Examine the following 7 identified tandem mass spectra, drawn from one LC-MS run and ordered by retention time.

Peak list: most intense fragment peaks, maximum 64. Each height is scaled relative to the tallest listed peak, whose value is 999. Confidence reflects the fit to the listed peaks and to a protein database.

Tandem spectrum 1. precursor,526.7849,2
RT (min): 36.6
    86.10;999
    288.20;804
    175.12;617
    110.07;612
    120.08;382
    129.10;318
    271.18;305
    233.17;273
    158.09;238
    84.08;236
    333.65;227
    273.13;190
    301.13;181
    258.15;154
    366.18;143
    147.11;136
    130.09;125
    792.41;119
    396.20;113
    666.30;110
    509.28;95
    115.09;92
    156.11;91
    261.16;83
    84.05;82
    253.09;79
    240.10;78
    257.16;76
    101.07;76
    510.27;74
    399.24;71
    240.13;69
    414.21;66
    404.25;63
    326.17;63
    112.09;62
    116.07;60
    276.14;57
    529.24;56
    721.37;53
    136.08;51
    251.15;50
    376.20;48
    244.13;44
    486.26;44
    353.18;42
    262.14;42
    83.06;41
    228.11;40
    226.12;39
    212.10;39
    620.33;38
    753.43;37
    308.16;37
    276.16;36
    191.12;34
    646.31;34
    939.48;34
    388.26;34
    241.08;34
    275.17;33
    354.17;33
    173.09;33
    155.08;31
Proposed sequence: IFATTDKEK [very high, 99%]
Mods: none; Molecular formula: C47H77N11O16; Precursor mass error: +0.3 ppm; Explained intensity: 36%; Bond coverage: 7 of 8; Observed mass: 1051.555 Da
Peak assignments: 147.11 (y1), 276.16 (y2), 404.25 (y3), 620.33 (y5), 721.37 (y6), 792.41 (y7), 939.48 (y8), 261.16 (b2), 129.10 (y1-H2O), 130.09 (y1-NH3), 258.15 (y2-H2O), 233.17 (a2), 84.05 (immonium E-H2O), 84.08 (immonium K-NH3), 86.10 (immonium L/I), 120.08 (immonium F)

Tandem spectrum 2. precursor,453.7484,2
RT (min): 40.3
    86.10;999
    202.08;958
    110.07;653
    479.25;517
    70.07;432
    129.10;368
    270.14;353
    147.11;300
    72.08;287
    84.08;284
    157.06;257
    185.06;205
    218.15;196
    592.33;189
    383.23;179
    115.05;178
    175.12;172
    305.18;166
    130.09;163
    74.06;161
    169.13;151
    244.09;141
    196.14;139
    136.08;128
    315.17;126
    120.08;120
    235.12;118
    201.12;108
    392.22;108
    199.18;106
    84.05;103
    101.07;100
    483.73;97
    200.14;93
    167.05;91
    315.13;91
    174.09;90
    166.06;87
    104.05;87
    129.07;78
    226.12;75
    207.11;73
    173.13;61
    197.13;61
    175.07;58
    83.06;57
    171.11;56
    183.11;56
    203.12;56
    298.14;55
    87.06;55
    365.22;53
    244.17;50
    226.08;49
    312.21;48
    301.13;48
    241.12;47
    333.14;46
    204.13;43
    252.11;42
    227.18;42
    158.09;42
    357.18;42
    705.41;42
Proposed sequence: SNLISSSAK [very high, 99%]
Mods: none; Molecular formula: C37H67N11O15; Precursor mass error: +0.5 ppm; Explained intensity: 53%; Bond coverage: 7 of 8; Observed mass: 905.482 Da
Peak assignments: 147.11 (y1), 218.15 (y2), 305.18 (y3), 392.22 (y4), 479.25 (y5), 592.33 (y6), 705.41 (y7), 202.08 (b2), 315.17 (b3), 129.10 (y1-H2O), 130.09 (y1-NH3), 200.14 (y2-H2O), 201.12 (y2-NH3), 185.06 (b2-NH3), 298.14 (b3-NH3), 174.09 (a2), 157.06 (internal-SS-H2O), 175.07 (internal-SS), 199.18 (internal-LI-CO), 227.18 (internal-LI), 333.14 (internal-SSSA), 84.08 (immonium K-NH3), 86.10 (immonium L/I), 87.06 (immonium N)

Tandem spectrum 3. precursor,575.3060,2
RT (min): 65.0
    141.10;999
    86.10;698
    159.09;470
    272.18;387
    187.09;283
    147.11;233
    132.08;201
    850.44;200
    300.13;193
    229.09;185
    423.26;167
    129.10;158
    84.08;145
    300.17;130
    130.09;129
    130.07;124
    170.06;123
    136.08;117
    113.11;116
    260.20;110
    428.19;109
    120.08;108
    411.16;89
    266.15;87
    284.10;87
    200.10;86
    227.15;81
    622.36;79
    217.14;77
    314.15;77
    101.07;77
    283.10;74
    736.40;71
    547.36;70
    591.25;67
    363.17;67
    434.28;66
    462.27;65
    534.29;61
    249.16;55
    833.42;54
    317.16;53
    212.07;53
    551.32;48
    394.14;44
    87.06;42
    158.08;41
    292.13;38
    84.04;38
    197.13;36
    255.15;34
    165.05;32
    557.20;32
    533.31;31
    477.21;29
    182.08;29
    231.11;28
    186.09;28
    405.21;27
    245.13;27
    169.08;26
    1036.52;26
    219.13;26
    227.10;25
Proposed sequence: LWNNAQYLK [very high, 99%]
Mods: none; Molecular formula: C54H80N14O14; Precursor mass error: -0.3 ppm; Explained intensity: 52%; Bond coverage: 8 of 8; Observed mass: 1148.597 Da
Peak assignments: 147.11 (y1), 260.20 (y2), 423.26 (y3), 551.32 (y4), 622.36 (y5), 736.40 (y6), 850.44 (y7), 1036.52 (y8), 300.17 (b2), 129.10 (y1-H2O), 130.09 (y1-NH3), 533.31 (y4-H2O), 534.29 (y4-NH3), 833.42 (y7-NH3), 272.18 (a2), 300.13 (internal-NNA), 314.15 (internal-NAQ), 363.17 (internal-AQY), 405.21 (internal-QYL), 428.19 (internal-NNAQ), 477.21 (internal-NAQY), 84.04 (immonium Q-NH3), 84.08 (immonium K-NH3), 86.10 (immonium L/I), 87.06 (immonium N), 101.07 (immonium Q), 136.08 (immonium Y), 159.09 (immonium W)

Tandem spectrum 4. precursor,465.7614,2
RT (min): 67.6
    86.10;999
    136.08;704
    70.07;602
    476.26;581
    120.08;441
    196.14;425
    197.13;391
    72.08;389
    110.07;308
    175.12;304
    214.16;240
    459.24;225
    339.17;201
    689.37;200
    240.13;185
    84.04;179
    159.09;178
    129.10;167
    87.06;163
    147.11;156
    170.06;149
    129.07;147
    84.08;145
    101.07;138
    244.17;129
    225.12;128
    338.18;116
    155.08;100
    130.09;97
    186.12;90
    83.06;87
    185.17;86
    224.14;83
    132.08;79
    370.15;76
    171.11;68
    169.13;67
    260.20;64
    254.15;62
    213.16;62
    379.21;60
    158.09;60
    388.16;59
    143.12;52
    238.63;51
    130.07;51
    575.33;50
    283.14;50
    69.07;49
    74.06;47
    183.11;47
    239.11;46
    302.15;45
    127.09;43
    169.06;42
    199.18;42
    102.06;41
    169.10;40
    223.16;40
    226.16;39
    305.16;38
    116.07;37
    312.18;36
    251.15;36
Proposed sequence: QINVPGFR [very high, 99%]
Mods: none; Molecular formula: C42H67N13O11; Precursor mass error: -0.1 ppm; Explained intensity: 59%; Bond coverage: 5 of 7; Observed mass: 929.508 Da
Peak assignments: 175.12 (y1), 379.21 (y3), 476.26 (y4), 238.63 (y4^2), 575.33 (y5), 689.37 (y6), 158.09 (y1-NH3), 305.16 (y2-NH3), 459.24 (y4-NH3), 224.14 (b2-H2O), 225.12 (b2-NH3), 338.18 (b3-H2O), 339.17 (b3-NH3), 101.07 (a1), 214.16 (a2), 127.09 (internal-PG-CO), 155.08 (internal-PG), 169.13 (internal-VP-CO), 197.13 (internal-VP), 254.15 (internal-VPG), 302.15 (internal-PGF), 70.07 (immonium P), 72.08 (immonium V), 84.04 (immonium Q-NH3), 86.10 (immonium L/I), 87.06 (immonium N), 120.08 (immonium F)

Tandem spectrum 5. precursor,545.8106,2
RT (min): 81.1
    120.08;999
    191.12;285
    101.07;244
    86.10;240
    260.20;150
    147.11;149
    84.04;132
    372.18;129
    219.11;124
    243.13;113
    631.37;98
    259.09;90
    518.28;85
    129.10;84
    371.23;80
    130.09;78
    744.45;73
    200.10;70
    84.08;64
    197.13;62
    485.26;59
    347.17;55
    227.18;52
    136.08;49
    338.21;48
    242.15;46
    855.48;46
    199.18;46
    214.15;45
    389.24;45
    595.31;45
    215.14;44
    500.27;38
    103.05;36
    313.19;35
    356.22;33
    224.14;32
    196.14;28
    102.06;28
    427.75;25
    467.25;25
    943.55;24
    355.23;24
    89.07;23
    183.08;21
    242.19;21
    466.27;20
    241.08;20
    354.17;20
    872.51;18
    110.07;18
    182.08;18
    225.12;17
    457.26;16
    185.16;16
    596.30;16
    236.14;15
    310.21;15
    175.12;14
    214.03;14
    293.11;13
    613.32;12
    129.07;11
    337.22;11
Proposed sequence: FAQLLEEIK [very high, 99%]
Mods: none; Molecular formula: C51H83N11O15; Precursor mass error: -0.3 ppm; Explained intensity: 89%; Bond coverage: 8 of 8; Observed mass: 1089.607 Da
Peak assignments: 147.11 (y1), 260.20 (y2), 389.24 (y3), 518.28 (y4), 631.37 (y5), 744.45 (y6), 872.51 (y7), 943.55 (y8), 219.11 (b2), 347.17 (b3), 129.10 (y1-H2O), 130.09 (y1-NH3), 242.19 (y2-H2O), 371.23 (y3-H2O), 500.27 (y4-H2O), 855.48 (y7-NH3), 427.75 (y7-H2O^2), 191.12 (a2), 199.18 (internal-LL-CO), 200.10 (internal-AQ), 214.15 (internal-QL-CO), 215.14 (internal-LE-CO), 225.12 (internal-LE-H2O), 227.18 (internal-LL), 241.08 (internal-EE-H2O), 242.15 (internal-QL), 243.13 (internal-LE), 259.09 (internal-EE), 313.19 (internal-AQL), 338.21 (internal-LLE-H2O), 354.17 (internal-LEE-H2O), 355.23 (internal-QLL), 356.22 (internal-LLE), 372.18 (internal-LEE), 485.26 (internal-LLEE), 84.04 (immonium E-H2O), 84.08 (immonium K-NH3), 86.10 (immonium L/I), 101.07 (immonium Q), 102.06 (immonium E), 120.08 (immonium F)

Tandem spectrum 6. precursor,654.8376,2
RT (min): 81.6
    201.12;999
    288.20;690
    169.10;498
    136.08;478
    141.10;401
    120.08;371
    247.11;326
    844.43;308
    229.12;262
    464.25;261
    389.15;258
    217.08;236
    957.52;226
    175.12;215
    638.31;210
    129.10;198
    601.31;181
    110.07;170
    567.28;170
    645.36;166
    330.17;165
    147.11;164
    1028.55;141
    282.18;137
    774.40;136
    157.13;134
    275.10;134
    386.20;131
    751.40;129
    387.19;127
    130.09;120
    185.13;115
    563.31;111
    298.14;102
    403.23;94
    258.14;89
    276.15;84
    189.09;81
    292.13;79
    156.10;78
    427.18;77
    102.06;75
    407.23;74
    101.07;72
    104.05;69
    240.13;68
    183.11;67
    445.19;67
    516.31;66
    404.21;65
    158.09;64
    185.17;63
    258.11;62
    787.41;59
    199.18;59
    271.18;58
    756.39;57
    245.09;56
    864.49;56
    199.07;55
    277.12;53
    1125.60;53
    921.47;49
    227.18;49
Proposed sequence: DISELIAYQEK [very high, 99%]
Mods: none; Molecular formula: C58H93N13O21; Precursor mass error: -0.2 ppm; Explained intensity: 37%; Bond coverage: 8 of 10; Observed mass: 1307.661 Da
Peak assignments: 147.11 (y1), 276.15 (y2), 404.21 (y3), 567.28 (y4), 638.31 (y5), 751.40 (y6), 864.49 (y7), 229.12 (b2), 445.19 (b4), 129.10 (y1-H2O), 130.09 (y1-NH3), 258.14 (y2-H2O), 386.20 (y3-H2O), 387.19 (y3-NH3), 298.14 (b3-H2O), 427.18 (b4-H2O), 201.12 (a2), 330.17 (internal-ISE), 101.07 (immonium Q), 102.06 (immonium E), 136.08 (immonium Y)

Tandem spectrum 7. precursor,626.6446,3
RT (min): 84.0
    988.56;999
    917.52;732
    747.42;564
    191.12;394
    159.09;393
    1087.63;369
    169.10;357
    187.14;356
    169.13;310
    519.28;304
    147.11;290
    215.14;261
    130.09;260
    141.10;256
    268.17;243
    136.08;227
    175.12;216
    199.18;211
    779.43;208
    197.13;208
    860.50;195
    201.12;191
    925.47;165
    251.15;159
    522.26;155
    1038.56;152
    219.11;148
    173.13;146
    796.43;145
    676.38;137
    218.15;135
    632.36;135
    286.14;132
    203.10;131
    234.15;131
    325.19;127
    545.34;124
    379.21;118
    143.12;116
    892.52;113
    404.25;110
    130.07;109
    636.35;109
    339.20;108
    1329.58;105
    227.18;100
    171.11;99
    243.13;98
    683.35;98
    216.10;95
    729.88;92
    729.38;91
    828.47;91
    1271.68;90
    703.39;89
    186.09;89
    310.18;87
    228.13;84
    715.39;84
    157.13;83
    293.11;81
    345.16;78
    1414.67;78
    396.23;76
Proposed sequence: FASDWSEVRPEWGLAK [high, 90%]
Mods: none; Molecular formula: C87H124N22O25; Precursor mass error: +0.6 ppm; Explained intensity: 18%; Bond coverage: 5 of 15; Observed mass: 1876.912 Da
Peak assignments: 147.11 (y1), 218.15 (y2), 1271.68 (y11), 636.35 (y11^2), 729.38 (y12^2), 219.11 (b2), 130.09 (y1-NH3), 201.12 (y2-NH3), 191.12 (a2), 159.09 (immonium W), 729.88 (y12^2+i)
Probable second peptide in the scan: TLLELIEHER [z=2] - 175.12 (y1), 215.14 (b2), 683.35 (y5), 796.43 (y6), 925.47 (y7), 1038.56 (y8)

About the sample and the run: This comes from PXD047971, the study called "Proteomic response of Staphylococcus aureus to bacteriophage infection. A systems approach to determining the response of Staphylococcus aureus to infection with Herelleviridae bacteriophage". Species sampled: Staphylococcus aureus. Sample details: strain: SA191REV (sequence type 239); material: cells; medium: LB. Digestion of the proteins employed trypsin. The spectra were recorded on Q Exactive HF.